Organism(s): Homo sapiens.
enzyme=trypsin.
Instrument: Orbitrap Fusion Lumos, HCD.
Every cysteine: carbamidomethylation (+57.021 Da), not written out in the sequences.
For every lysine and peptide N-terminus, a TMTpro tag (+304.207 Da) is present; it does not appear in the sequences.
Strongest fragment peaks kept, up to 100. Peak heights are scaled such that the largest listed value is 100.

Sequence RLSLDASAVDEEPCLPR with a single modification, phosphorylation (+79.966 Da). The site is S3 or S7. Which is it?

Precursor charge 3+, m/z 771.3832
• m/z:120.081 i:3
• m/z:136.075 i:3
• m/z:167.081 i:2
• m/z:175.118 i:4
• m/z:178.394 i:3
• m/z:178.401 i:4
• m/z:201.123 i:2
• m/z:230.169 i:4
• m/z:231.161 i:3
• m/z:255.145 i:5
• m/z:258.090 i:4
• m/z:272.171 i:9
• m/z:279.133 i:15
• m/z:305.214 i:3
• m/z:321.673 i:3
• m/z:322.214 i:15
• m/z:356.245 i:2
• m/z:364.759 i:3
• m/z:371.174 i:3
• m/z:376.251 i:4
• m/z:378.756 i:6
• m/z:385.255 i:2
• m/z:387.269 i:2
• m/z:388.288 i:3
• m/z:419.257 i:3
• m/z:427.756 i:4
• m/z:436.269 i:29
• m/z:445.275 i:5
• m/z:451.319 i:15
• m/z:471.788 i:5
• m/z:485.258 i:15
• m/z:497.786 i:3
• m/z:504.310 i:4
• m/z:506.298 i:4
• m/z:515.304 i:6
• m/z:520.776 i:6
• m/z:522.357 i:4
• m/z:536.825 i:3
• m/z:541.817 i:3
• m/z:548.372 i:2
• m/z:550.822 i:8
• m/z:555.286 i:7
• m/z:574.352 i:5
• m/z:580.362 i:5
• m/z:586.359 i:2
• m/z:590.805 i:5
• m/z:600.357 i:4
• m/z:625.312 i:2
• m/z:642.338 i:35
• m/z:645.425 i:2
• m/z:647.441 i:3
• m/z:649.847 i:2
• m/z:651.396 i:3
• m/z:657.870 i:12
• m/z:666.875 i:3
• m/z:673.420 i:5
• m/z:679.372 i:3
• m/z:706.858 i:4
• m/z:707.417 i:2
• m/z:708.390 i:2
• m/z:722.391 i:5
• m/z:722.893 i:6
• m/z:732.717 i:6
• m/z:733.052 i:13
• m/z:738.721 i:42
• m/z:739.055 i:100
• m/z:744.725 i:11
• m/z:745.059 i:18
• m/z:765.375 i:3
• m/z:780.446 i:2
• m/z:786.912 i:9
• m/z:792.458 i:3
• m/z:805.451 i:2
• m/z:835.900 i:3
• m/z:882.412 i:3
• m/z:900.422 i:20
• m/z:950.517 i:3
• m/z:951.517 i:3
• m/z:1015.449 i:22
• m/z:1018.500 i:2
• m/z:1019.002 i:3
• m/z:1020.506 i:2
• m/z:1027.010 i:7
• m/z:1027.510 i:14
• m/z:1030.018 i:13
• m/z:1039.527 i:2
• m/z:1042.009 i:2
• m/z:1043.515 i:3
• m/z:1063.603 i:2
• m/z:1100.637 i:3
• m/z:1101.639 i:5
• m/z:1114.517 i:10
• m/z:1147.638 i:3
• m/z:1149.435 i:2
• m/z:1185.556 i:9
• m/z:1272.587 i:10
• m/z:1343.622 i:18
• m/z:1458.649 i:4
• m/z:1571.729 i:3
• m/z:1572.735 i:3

The modification lies on S3, hence RLS[Phospho]LDASAVDEEPCLPR. Localization to S3 is in line with b5^2+ at 485.258, y11 at 1272.587 and y12 at 1343.622; localization to S7 is not.

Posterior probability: 99%
Marked peaks: 175.118 y1, 231.161 b1^2+, 255.145 y2-NH3, 258.090 PC internal, 272.171 y2, 305.214 intact tag, 321.673 y5^2+, 322.214 b3-H3PO4^2+, 371.174 PCL internal, 378.756 b4-H3PO4^2+, 385.255 y3, 436.269 b5-H3PO4^2+, 471.788 b6-H3PO4^2+, 485.258 b5^2+, 515.304 b7-H3PO4^2+, 520.776 b6^2+, 550.822 b8-H3PO4^2+, 555.286 b7-H2O^2+, 590.805 b8-H2O^2+, 600.357 b9-H3PO4^2+, 625.312 y5-NH3, 642.338 y5, 657.870 b10-H3PO4^2+, 706.858 b10^2+, 722.391 b11-H3PO4^2+, 722.893 b11-H3PO4^2+ iso1, 738.721 p-H3PO4^3+, 739.055 p-H3PO4^3+ iso1, 765.375 p-H2O^3+, 786.912 b12-H3PO4^2+, 835.900 b12^2+, 882.412 y7-H2O, 900.422 y7, 1015.449 y8, 1100.637 b8-H3PO4, 1114.517 y9, 1185.556 y10, 1272.587 y11, 1343.622 y12, 1458.649 y13, 1571.729 y14, 1572.735 y14 iso1